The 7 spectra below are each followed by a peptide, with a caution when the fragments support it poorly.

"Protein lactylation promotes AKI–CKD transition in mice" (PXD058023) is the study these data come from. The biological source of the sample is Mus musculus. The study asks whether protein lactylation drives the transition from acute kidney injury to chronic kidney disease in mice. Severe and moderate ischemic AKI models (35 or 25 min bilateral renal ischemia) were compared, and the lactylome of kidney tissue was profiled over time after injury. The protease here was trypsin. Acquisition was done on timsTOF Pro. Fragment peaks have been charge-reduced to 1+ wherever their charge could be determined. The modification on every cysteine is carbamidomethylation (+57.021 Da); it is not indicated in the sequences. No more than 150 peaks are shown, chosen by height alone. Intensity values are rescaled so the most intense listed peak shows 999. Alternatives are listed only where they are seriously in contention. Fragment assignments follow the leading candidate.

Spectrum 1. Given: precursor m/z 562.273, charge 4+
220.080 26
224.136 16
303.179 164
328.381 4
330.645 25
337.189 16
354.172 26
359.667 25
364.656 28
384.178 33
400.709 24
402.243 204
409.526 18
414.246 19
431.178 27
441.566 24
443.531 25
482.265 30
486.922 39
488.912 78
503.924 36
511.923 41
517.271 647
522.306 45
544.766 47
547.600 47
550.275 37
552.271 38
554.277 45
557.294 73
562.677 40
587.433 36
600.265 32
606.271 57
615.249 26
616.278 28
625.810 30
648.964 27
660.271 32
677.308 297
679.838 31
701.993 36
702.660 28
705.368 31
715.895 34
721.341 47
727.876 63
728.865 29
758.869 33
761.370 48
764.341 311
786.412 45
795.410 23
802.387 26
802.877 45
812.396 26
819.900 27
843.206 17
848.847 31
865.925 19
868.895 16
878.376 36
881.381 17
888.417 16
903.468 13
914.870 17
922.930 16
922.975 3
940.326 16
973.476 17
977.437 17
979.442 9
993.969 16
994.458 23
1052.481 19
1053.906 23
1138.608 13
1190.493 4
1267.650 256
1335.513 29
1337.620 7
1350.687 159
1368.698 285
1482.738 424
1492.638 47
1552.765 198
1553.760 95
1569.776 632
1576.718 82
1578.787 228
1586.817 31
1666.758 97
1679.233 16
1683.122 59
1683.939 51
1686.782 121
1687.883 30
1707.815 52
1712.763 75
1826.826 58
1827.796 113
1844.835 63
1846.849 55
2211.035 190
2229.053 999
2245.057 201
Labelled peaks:
- y2 +QR, 303.179
- y3 +V, 402.243
- y4 +D, 517.271
- y5 +C, 677.308
- y6 +S, 764.341
- y7 +N, 878.376
- y8 +T, 979.442
- b11, 1138.608
- b12 +E, 1267.650
- b13 +T, 1368.698
- b14 +N, 1482.738
- b15 +S, 1569.776
- b17 +CD, 1844.835
- b17^2+, 922.930
- y5-NH3, 660.271
- y5-NH3^2+, 330.645
- y7-NH3^2+, 431.178
- b5-NH3, 482.265
- b12-NH3^2+, 625.810
- b13-H2O, 1350.687
- b15-NH3, 1552.765
- b16-NH3, 1712.763
- b17-H2O, 1826.826
- b17-NH3, 1827.796
- b15-NH3 isotope, 1553.760
Candidates, best first:
1. K(hib)GGVASGMKHVETNSCDVQR	unlikely, 35%
Observed mass: 2245.063 Da

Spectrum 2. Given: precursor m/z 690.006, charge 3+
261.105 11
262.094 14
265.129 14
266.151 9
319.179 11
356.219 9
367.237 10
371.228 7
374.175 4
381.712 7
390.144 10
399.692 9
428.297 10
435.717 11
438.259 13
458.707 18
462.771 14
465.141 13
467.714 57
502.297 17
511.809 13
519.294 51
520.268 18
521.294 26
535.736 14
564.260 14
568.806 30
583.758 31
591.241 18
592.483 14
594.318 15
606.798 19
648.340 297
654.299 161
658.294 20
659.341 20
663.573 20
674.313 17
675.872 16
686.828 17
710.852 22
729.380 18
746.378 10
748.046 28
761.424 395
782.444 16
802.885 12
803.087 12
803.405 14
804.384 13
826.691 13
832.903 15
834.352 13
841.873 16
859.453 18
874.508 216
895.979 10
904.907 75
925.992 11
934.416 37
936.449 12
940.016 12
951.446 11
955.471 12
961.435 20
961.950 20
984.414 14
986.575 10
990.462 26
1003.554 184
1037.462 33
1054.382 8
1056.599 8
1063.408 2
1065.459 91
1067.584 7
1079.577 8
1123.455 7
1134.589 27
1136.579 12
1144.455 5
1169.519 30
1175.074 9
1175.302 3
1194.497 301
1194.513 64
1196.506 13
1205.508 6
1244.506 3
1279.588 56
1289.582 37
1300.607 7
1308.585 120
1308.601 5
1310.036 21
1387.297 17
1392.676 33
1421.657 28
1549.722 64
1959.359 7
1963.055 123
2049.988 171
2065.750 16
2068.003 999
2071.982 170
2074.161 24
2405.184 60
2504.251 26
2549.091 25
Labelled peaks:
- y4, 519.294
- y5 +E, 648.340
- y6 +L, 761.424
- y7 +I, 874.508
- y8 +E, 1003.554
- y9 +M, 1134.589
- b5, 591.241
- b7 +EK(hib), 934.416
- b7^2+, 467.714
- b8 +M, 1065.459
- b9 +E, 1194.497
- b10^2+ +I, 654.299
- b11^2+ +L, 710.852
- b12 +E, 1549.722
- b14^2+ +MQ, 904.907
- b15^2+ +L, 961.435
- y3-NH3, 371.228
- y15-NH3^2+, 990.462
- b7-H2O^2+, 458.707
- b10-H2O, 1289.582
- a3, 319.179
- a8, 1037.462
- precursor, 2068.003
- internal-EIL, 356.219
- internal-MEI, 374.175
Candidates, best first:
1. AM(ox)KDEEK(hib)MEILEMQLK	probable, 90%
Modified residues: oxidation on M2 and hydroxyisobutyrylation on K7 | Calculated mass: 2066.9938 Da | Matched intensity: 63% | Protein: Tropomyosin alpha-4 chain (Tpm4, Q6IRU2) | Observed mass: 2066.996 Da | Order not shown by the fragments: A1-E5, E6-K7, M13-Q14

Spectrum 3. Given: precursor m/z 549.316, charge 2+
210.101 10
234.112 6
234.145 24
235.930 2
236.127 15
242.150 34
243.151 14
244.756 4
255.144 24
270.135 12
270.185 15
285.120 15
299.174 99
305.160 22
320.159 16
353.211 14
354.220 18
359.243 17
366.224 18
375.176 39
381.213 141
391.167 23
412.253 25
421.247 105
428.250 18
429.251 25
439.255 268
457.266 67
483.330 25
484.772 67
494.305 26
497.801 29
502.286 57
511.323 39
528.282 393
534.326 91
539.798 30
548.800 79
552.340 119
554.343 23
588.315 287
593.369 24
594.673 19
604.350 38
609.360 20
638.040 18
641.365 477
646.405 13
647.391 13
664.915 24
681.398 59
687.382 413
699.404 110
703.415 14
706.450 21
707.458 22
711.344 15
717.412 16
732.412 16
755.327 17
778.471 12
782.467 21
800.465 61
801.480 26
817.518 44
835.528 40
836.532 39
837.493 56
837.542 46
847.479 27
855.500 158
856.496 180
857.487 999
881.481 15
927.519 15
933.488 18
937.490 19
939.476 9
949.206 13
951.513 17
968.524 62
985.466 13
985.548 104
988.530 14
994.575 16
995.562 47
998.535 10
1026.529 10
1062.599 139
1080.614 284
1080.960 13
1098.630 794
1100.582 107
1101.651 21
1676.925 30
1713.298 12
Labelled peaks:
- y2 +SK, 234.145
- y3 +F, 381.213
- y4 +F, 528.282
- y5 +L, 641.365
- y6 +K(hib), 855.500
- y6^2+, 428.250
- b3 +ELK(hib), 457.266
- b5 +LF, 717.412
- b7 +FS, 951.513
- y6-H2O, 837.493
- b3-H2O, 439.255
- b4-H2O, 552.340
- b5-H2O, 699.404
Candidates, best first:
1. ELK(hib)LFFSK	probable, 90%
Modified residues: hydroxyisobutyrylation on K3 | Calculated mass: 1096.6168 Da | Matched intensity: 26% | Protein: Lipopolysaccharide-responsive and beige-like anchor protein (Lrba, Q9ESE1) | Observed mass: 1096.617 Da | Order not shown by the fragments: E1-L2

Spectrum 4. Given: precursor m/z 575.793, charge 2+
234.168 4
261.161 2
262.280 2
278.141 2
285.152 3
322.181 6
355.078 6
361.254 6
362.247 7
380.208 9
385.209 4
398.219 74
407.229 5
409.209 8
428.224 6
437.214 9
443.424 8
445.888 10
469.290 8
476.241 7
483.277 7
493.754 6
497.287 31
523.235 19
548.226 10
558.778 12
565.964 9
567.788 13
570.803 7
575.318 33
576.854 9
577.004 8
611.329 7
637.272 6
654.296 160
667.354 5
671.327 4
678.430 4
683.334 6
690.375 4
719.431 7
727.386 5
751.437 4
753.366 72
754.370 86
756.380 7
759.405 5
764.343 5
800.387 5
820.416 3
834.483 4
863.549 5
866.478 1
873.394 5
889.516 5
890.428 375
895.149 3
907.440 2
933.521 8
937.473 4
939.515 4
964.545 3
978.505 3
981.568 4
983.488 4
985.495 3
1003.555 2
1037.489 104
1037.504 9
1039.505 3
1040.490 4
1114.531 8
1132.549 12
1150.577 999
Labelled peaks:
- y2 +FR, 322.181
- y4 +NW(diox), 654.296
- y5 +V, 753.366
- y6 +H, 890.428
- y7 +F, 1037.489
- b2 +IF, 261.161
- b3 +H, 398.219
- b4 +V, 497.287
- b5 +N, 611.329
- y3-NH3, 523.235
- y4-NH3, 637.272
- y6-NH3, 873.394
- b3-H2O, 380.208
- a4, 469.290
- precursor, 1150.577
Candidates, best first:
1. IFHVNW(diox)FR	probable, 85%
Modified residues: dioxidation on W6 | Calculated mass: 1149.5720 Da | Matched intensity: 81% | Observed mass: 1149.571 Da | Order not shown by the fragments: F7-R8

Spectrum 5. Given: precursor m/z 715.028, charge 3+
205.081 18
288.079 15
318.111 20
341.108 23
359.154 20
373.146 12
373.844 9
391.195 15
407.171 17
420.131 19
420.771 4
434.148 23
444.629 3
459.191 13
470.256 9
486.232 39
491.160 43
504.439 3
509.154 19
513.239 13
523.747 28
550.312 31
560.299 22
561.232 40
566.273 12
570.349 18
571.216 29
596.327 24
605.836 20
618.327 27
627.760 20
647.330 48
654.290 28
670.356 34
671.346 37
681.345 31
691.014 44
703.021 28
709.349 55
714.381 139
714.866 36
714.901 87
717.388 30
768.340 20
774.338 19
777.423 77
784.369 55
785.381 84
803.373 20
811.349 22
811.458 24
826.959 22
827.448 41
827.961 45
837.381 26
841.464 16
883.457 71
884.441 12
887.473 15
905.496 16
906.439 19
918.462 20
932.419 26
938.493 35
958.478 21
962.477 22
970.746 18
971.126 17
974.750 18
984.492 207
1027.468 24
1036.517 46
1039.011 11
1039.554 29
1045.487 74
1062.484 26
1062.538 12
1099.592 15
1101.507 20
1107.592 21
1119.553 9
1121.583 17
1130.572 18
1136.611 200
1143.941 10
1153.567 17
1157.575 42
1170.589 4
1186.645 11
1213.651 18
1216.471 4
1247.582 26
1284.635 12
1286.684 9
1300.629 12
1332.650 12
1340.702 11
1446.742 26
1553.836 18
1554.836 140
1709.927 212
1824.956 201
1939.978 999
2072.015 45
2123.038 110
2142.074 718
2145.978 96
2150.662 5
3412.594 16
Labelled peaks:
- y3 +HWK, 470.256
- y6 +GQE, 784.369
- y7 +V, 883.457
- y8 +T, 984.492
- y10^2+ +LL, 605.836
- y11^2+ +E, 670.356
- y12 +K(hib), 1553.836
- y12^2+, 777.423
- y13^2+ +V, 826.959
- y14 +G, 1709.927
- y15 +D, 1824.956
- y16 +D, 1939.978
- y16^3+, 647.330
- y17^3+ +M, 691.014
- b3 +AMD, 318.111
- b7, 803.373
- b8 +E, 932.419
- b9 +L, 1045.487
- y5-H2O, 709.349
- b6-H2O, 571.216
- b9-H2O, 1027.468
- b12-H2O, 1340.702
- b12-NH3^2+, 671.346
- internal-K(hib)ELL, 570.349
- y12 isotope, 1554.836
Candidates, best first:
1. AMDDGVK(hib)ELLTVGQEHWK at M+1	probable, 90%
Modified residues: hydroxyisobutyrylation on K7 | Calculated mass: 2141.0463 Da | Matched intensity: 45% | Protein: Sorting nexin-9 (Snx9, Q91VH2) | Observed mass: 2142.062 Da (M+1 peak) | Order not shown by the fragments: G13-E15, H16-K18

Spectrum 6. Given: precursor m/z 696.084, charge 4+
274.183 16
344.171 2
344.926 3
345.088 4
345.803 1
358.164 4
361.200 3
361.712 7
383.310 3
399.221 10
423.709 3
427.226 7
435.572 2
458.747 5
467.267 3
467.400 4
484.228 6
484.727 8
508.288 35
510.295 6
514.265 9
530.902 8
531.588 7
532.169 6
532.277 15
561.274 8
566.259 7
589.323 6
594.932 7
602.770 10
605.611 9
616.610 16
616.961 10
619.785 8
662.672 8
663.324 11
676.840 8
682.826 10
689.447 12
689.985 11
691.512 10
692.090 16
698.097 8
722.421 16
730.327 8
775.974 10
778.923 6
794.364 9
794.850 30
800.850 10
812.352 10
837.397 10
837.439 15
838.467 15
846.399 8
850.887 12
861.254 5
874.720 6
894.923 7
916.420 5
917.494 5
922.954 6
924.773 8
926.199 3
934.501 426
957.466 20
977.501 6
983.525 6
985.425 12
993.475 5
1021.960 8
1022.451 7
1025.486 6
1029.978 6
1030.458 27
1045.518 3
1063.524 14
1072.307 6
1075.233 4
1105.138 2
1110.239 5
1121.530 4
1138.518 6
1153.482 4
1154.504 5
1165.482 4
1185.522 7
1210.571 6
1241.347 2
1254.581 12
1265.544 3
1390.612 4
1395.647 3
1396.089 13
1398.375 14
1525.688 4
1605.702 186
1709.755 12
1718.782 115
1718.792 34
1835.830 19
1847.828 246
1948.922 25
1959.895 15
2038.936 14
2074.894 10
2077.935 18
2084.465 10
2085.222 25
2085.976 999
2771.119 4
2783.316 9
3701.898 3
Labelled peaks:
- y4, 508.288
- y5 +K(hib), 722.421
- y5^2+, 361.712
- y6 +D, 837.439
- y7 +P, 934.501
- y8^2+ +E, 532.277
- y14^2+, 894.923
- b10, 993.475
- b11 +C, 1153.482
- b15, 1605.702
- b16 +L, 1718.782
- b17 +E, 1847.828
- b17^3+, 616.610
- b19^2+ +PD, 1030.458
- b22^2+ +K(hib)YA, 1254.581
- y7-H2O^2+, 458.747
- b9-H2O^2+, 423.709
- b16-H2O^2+, 850.887
- internal-VEE, 358.164
Candidates, best first:
1. VHSPSGAVEECHVSELEPDK(hib)YAVR	possible, 40%
Observed mass: 2780.307 Da

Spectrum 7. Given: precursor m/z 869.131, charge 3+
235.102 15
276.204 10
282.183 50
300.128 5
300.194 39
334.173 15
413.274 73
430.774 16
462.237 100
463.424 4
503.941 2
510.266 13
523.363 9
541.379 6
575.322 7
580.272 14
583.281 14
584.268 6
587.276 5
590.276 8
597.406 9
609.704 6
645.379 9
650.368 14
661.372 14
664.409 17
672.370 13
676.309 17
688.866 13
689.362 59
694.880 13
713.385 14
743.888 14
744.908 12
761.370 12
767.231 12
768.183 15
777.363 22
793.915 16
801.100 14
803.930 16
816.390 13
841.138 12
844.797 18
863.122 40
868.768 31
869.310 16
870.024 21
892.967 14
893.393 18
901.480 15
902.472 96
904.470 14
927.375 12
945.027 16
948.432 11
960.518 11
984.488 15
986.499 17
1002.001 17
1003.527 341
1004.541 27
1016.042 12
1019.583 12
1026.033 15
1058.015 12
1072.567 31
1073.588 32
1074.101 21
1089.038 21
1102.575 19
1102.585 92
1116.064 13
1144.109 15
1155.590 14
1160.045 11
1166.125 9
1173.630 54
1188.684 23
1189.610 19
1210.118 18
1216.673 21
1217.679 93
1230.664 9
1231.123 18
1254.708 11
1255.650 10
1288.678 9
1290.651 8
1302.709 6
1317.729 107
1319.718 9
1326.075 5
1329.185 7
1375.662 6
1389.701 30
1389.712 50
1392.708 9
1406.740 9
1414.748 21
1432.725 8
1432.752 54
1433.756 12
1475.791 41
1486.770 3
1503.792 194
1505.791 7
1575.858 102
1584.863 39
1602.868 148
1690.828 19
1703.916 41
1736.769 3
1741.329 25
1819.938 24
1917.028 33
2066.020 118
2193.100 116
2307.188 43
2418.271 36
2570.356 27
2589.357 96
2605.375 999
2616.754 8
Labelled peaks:
- y3 +WEK, 462.237
- y4 +L, 575.322
- y5 +N, 689.362
- y7 +NV, 902.472
- y8 +T, 1003.527
- y9 +V, 1102.585
- y10 +A, 1173.630
- y11 +D, 1288.678
- y12 +T, 1389.701
- y16^2+, 984.488
- y18 +KP, 2193.100
- y20^2+ +II, 1210.118
- b3 +VSI, 300.194
- b4 +I, 413.274
- b5 +K, 541.379
- b10, 1216.673
- b11 +T, 1317.729
- b12 +D, 1432.752
- b13 +A, 1503.792
- b14 +V, 1602.868
- b15 +T, 1703.916
- b17 +NV, 1917.028
- b18^2+ +N, 1016.042
- b19^2+ +L, 1072.567
- y8-NH3, 986.499
- y13-NH3^2+, 793.915
- b3-H2O, 282.183
- b5-H2O, 523.363
- b11-H2O^2+, 650.368
- b12-H2O, 1414.748
- b13-NH3, 1486.770
- b13-NH3^2+, 743.888
- b14-H2O, 1584.863
- a10, 1188.684
- a13, 1475.791
- precursor-H2O^3+, 863.122
- precursor, 2605.375
- internal-PGCFK(hib)T, 777.363
- b12 isotope, 1433.756
Candidates, best first:
1. VSIIKPGCFK(hib)TDAVTNVNLWEK	likely, 75%
Observed mass: 2604.371 Da